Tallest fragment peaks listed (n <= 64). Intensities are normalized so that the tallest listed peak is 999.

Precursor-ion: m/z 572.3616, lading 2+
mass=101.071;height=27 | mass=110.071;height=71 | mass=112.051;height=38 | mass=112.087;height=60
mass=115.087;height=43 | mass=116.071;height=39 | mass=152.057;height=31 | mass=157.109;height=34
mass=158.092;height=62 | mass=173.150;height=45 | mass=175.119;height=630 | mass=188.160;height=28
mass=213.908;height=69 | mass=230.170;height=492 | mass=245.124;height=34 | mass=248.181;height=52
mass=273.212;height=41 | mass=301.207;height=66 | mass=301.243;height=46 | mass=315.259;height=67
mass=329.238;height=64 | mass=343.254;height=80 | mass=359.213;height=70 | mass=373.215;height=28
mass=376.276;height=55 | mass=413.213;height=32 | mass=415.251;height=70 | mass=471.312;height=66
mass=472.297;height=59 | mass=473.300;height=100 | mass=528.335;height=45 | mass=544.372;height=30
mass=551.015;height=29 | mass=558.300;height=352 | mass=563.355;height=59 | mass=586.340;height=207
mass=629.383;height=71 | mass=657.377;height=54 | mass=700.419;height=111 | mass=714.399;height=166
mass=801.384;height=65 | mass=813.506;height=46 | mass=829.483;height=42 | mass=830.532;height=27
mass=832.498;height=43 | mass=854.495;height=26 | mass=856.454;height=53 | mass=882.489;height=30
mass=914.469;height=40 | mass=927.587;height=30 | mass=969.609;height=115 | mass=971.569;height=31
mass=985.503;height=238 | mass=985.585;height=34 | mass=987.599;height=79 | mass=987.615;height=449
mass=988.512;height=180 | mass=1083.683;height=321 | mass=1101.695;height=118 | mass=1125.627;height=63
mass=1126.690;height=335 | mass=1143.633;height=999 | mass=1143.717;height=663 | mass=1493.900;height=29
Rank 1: [TMT6plex]-ANITAIRR
Conf.: almost certain
Modifications: a TMT 6/10/11-plex tag on the N-terminus; Formula: C46[13C]4H91N16[15N]O13; Calculated monoisotopic mass: 1142.7087 Da; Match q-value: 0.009; Protein match: T-complex protein 1 subunit gamma (CCT3, P49368); Taxon: Homo sapiens
Peak annotations: 175.119 y(1)+, 301.207 b(1)+, 415.251 b(2)+, 528.335 b(3)+, 629.383 b(4)+, 700.419 b(5)+, 813.506 b(6)+, 969.609 b(7)+, 157.109 y(1)-H2O+, 158.092 y(1)-NH3+, 273.212 a(1)+, 563.355 prec-H2O++, 1143.717 prec+, 112.087 R-NH3 immonium, 230.170 cleaved tag

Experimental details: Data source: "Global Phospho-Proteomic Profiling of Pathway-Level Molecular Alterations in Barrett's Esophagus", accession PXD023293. organism=Homo sapiens. The sample: material: esophageal biopsy; multiplexed: Barrett's esophagus, paired adjacent normal and non-Barrett's control biopsies. Digested with trypsin. MS/MS acquired on Q Exactive HF-X. Charge deconvolution was applied to those fragments whose charge was readable.